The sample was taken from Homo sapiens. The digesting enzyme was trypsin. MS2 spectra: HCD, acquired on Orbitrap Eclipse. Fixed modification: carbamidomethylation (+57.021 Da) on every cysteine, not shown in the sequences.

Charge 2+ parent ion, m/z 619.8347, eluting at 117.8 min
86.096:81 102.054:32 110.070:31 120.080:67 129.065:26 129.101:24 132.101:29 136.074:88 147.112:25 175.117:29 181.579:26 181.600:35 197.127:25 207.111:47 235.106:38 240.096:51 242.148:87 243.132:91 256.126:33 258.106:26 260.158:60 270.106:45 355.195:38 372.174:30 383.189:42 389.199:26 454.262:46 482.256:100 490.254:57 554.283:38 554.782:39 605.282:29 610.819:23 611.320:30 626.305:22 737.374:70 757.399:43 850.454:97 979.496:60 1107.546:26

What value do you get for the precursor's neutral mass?
It comes to 1237.655 Da, via (m/z − 1.00728) × 2.

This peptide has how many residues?
The peptide is 12 residues long.

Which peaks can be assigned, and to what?
y1 132.101, y2 260.158, y3 389.199, y7 757.399, b2 197.127, b5 482.256, b8 737.374, b9 850.454, b10 979.496, b11 1107.546, y2-H2O 242.148, y2-NH3 243.132, y3-NH3 372.174, a5 454.262, precursor-H2O++ 610.819, precursor-NH3++ 611.320, EQ-H2O internal 240.096, PSA internal 256.126, EQ internal 258.106, PDG internal 270.106, GLPS internal 355.195, PDGL internal 383.189, PSALEQ internal 626.305, L/I immonium 86.096, E immonium 102.054

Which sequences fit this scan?
VPDGLPSALEQL, probability 99%

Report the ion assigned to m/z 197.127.
The peak at m/z 197.127 is the ion b2, which here means the first 2 residues (VP), charge 1+.

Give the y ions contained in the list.
y1, y2, y3 and y7.